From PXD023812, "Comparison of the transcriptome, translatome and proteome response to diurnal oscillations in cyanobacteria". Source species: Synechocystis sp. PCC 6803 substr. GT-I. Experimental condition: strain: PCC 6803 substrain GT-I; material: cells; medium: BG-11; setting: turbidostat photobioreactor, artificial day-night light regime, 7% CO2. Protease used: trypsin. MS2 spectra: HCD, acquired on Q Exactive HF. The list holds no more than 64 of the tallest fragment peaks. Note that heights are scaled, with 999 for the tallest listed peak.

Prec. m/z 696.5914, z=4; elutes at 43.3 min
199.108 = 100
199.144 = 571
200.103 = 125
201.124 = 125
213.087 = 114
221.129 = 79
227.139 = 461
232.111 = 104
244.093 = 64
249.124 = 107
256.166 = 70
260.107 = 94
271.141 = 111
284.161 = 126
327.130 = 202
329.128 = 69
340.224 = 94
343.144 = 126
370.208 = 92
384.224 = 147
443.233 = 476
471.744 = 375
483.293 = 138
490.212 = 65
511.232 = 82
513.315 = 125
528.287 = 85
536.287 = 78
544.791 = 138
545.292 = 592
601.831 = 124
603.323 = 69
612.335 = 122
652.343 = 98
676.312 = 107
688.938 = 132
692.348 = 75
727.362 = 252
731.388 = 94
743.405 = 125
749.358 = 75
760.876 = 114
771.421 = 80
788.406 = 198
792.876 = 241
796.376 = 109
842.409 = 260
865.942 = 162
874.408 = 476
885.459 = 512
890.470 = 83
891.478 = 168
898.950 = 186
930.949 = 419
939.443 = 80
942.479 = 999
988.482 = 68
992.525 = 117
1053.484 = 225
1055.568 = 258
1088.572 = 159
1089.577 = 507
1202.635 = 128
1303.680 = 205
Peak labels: y5 603.32; y7 731.39; y8 788.41; y9 885.46; y9^2+ 443.23; y10 942.48; y10^2+ 471.74; y11 1055.57; y11^2+ 528.29; y12 1202.64; y13 1303.68; y13^2+ 652.34; y17^2+ 865.94; b3 256.17; b4 384.22; b5 483.29; b6 612.34; b7 727.36; b9 939.44; b10 1053.48; internal AQ 200.10; internal VT 201.12; internal DP 213.09; internal TF-CO 221.13; internal C(cam)V-CO 232.11; internal TF 249.12; internal C(cam)V 260.11; internal AAQ 271.14; internal PDN 327.13; internal PAC(cam) 329.13; internal AAQV 370.21; internal PAC(cam)VTF 676.31
First choice: IAAQVEDPDNPAC(cam)VTFIGPGGAGHYVK
Confidence: 0.99
Molecular formula: C123H187N33O39S
Matched intensity: 50%
Bond coverage: 15 of 26
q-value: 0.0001
Source protein: 6-phosphogluconate dehydrogenase, decarboxylating (gnd, P52208)
Residues: 167-193
Taxon: Synechocystis sp.
Observed mass: 2782.336 Da
Residues the ladder does not order: I1-A3, P8-D9, P11-V14, G21-A22, G23-K27